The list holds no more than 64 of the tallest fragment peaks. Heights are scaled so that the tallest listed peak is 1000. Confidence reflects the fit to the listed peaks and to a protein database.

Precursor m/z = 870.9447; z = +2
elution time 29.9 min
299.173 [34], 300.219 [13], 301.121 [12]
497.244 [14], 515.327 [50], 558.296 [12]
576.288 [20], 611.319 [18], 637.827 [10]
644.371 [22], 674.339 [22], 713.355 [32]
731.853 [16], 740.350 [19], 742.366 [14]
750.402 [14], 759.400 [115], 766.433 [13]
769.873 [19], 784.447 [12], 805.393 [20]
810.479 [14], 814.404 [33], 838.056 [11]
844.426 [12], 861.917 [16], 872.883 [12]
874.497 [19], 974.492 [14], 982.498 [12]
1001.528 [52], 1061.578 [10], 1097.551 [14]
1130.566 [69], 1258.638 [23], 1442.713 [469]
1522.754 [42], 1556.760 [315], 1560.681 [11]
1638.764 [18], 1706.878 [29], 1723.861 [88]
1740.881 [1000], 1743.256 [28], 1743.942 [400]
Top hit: LANPSQEELDELVQR - 99%
Modifications: none
Chemical formula: C73H121N21O28
Monoisotopic mass: 1739.8690 Da
Error: +3.4 ppm
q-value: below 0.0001
Observed mass: 1739.875 Da
Residues the ladder does not order: P4-S5, E8-L9, L12-R15
Fragment ions: 299.173: b3; 515.327: y4; 611.319: b6; 644.371: y5; 713.355: y12-NH3^2; 740.350: b7; 742.366: y6-NH3; 759.400: y6; 769.873: y13-H2O^2; 805.393: y14-H2O^2; 814.404: y14^2; 982.498: b9; 1001.528: y8; 1130.566: y9; 1258.638: y10; 1442.713: y12; 1556.760: y13; 1740.881: precursor

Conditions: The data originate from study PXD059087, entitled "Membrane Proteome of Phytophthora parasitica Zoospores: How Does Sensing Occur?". The sample was prepared from Phytophthora nicotianae. The study asks which membrane proteins of Phytophthora parasitica zoospores could mediate environmental sensing, and whether they are polarized between flagella and cell body. Flagella and cell bodies were separated by vortexing, enriched for membrane proteins, gel-fractionated into bands and analysed by label-free LC-MS/MS in four biological replicates per fraction. Experimental condition: material: zoospore flagella membrane fraction; time: zoospore stage; medium: V8 liquid medium, then 2% water agar for 7 days, zoospores released in water; extract: membrane-enriched (Mem-PER), SDS-PAGE gel band in-gel tryptic digest. Protein digestion was performed with trypsin. Note that the instrument was timsTOF Pro.